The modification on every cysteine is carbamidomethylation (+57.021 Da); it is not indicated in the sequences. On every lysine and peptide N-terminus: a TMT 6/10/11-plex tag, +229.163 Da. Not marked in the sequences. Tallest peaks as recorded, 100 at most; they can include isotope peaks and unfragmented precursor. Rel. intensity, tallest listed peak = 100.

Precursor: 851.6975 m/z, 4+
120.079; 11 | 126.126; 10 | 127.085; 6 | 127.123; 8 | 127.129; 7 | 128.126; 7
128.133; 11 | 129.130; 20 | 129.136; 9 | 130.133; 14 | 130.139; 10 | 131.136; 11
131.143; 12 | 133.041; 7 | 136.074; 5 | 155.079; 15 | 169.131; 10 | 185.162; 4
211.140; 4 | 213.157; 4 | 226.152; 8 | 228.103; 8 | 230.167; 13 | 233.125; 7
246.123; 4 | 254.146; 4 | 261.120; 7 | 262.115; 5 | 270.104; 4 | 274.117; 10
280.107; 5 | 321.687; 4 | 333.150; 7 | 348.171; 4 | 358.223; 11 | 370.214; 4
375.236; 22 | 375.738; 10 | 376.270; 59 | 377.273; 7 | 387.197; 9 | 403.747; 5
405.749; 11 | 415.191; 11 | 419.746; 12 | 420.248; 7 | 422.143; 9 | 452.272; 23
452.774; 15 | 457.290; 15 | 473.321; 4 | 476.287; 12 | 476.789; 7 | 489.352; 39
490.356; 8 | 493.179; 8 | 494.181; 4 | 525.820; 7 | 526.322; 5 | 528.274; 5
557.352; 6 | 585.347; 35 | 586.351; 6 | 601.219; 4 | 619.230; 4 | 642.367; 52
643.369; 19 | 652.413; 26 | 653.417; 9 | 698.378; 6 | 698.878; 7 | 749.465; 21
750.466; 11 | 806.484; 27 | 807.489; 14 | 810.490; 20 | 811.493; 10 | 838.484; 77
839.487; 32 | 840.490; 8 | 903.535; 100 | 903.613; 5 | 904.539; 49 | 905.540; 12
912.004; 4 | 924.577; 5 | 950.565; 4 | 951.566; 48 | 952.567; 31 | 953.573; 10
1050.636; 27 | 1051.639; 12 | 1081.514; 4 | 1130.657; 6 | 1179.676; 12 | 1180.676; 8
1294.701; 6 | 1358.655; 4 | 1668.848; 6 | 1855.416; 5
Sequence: QVQGPVLVEDTCLCFNALGGLPGPYIK (0.99)
Mods: only the fixed ones
Calculated monoisotopic mass: 3402.8086 Da
Error: -14.0 ppm
Backbone bonds with an ion: 17 of 26
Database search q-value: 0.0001
From protein: Inosine triphosphate pyrophosphatase (Itpa, Q9D892)
Position in protein: 63-89
Organism: Mus musculus
Neutral mass: 3402.761 Da
Order not fixed by the main ion series: P5-V6, T11-L13, C14-L18, G19-L21
Peak annotations:
- immonium F, 120.079
- reporter, 126.126
- int. GP-CO, 127.085
- reporter, 127.123
- reporter, 127.129
- reporter, 128.126
- reporter, 128.133
- reporter, 129.130
- reporter, 129.136
- reporter, 130.133
- reporter, 130.139
- reporter, 131.136
- reporter, 131.143
- immonium C(cam), 133.041
- immonium Y, 136.074
- int. GP, 155.079
- int. VL-CO, 185.162
- int. LP, 211.140
- int. VL, 213.157
- intact tag, 230.167
- int. PY-CO, 233.125
- int. CL-CO, 246.123
- int. GPV, 254.146
- int. PY, 261.120
- int. FN, 262.115
- int. CL, 274.117
- int. FNA, 333.150
- b1+, 358.223
- y4++, 375.236
- y4++ iso1, 375.738
- y1+, 376.270
- y1+ iso1, 377.273
- y5++, 403.747
- int. PGPY, 415.191
- int. CFN, 422.143
- y6++, 452.272
- y6++ iso1, 452.774
- b2+, 457.290
- y2+, 489.352
- y2+ iso1, 490.356
- int. CFNA, 493.179
- int. CFNA iso1, 494.181
- int. PGPYI, 528.274
- a3+, 557.352
- b3+, 585.347
- b3+ iso1, 586.351
- b4+, 642.367
- b4+ iso1, 643.369
- y3+, 652.413
- y3+ iso1, 653.417
- y4+, 749.465
- y4+ iso1, 750.466
- y5+, 806.484
- y5+ iso1, 807.489
- a6+, 810.490
- a6+ iso1, 811.493
- b6+, 838.484
- b6+ iso1, 839.487
- b6+ iso2, 840.490
- y6+, 903.535
- y6+ iso1, 904.539
- y6+ iso2, 905.540
- b7+, 951.566
- b7+ iso1, 952.567
- b7+ iso2, 953.573
- b8+, 1050.636
- b8+ iso1, 1051.639
- y9+, 1130.657
- b9+, 1179.676
- b9+ iso1, 1180.676
- b10+, 1294.701
- b13+, 1668.848

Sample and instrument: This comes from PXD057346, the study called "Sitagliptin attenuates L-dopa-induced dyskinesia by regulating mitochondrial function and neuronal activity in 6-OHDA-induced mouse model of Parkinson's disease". Species of origin: Mus musculus. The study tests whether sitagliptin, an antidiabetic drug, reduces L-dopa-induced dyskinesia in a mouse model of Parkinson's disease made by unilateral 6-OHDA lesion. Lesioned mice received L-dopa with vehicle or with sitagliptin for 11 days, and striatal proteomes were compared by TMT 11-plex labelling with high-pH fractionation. The sample: run type: fraction series; material: striatum; mixed conditions: vehicle + L-dopa and sitagliptin + L-dopa; fraction: fraction 01. enzyme=trypsin. Note that the data were acquired on Orbitrap Exploris 240 with HCD fragmentation.